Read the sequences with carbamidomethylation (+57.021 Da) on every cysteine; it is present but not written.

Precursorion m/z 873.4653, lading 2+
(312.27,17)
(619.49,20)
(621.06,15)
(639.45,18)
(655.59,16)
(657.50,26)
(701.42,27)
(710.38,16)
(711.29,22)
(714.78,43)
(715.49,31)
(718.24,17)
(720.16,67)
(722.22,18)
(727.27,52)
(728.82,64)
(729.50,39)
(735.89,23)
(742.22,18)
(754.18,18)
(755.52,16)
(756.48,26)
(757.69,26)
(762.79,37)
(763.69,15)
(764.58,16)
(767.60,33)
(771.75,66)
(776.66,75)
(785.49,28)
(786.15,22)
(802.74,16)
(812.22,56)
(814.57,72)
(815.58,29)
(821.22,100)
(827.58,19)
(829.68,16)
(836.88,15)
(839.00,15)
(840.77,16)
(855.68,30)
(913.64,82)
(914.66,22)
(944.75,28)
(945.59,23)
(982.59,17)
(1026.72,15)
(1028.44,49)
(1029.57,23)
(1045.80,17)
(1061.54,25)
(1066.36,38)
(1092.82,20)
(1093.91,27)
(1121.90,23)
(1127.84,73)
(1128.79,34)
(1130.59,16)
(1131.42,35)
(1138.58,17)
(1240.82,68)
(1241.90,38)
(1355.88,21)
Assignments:
ion	m/z
b16++	821.22
b9	913.64
b11	1127.84
b8	814.57
b12	1240.82
b12 13C	1241.90
b11 13C	1128.79
b15++	785.49
b7	701.42
b9 13C	914.66
b13	1355.88
y6	619.49
y10	1045.80
b12++	621.06
Leading candidate: VDAKTGEIVDVIDTIAS - 99%
Precursor error: +3.8 ppm
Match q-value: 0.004
Cleavage: one end was not made by the enzyme
Order not fixed by the main ion series: V1-E7, D10-V11, T14-I15

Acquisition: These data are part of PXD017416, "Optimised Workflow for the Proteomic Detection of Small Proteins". Sample origin: Bacillus subtilis subsp. subtilis str. 168. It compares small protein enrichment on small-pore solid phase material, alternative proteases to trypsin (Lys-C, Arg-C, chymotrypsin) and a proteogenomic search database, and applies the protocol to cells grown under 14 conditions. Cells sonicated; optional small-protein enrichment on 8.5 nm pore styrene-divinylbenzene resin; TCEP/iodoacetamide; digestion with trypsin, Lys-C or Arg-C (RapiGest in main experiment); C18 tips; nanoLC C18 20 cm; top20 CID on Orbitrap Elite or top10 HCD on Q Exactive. Proteolytic enzyme: trypsin. Acquired with CID fragmentation. Fragments were measured at unit resolution, so match them within 0.5 m/z.